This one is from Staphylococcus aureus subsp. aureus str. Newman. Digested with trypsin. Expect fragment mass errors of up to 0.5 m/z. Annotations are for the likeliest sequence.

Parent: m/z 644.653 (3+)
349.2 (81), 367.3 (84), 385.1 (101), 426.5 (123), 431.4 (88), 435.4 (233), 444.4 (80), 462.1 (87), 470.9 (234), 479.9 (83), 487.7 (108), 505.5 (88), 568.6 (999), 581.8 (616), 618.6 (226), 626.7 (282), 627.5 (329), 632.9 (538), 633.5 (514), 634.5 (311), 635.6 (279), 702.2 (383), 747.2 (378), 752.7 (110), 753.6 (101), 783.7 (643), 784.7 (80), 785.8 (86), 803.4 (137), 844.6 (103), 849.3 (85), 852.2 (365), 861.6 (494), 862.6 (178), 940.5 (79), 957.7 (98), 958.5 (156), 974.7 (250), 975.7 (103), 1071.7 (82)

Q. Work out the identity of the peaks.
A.
505.5: y(4)
634.5: y(5)
861.6: y(7)
431.4: y(7)^2+
974.7: y(8)
702.2: y(13)^2+
783.7: y(14)^2+
852.2: y(15)^2+
568.6: y(15)^3+
367.3: b(3)
444.4: b(8)^2+
958.5: b(9)
479.9: b(9)^2+
1071.7: b(10)
844.6: y(7)-NH3
349.2: b(3)-H2O
435.4: b(8)-H2O^2+
940.5: b(9)-H2O
470.9: b(9)-H2O^2+
862.6: y(7) M+1
975.7: y(8) M+1

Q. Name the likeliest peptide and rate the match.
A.
- NDHYGAQTALNLEETKK [99%]

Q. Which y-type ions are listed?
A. y4, y5, y7, y8, y13, y14 and y15.

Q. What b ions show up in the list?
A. b3, b8, b9 and b10.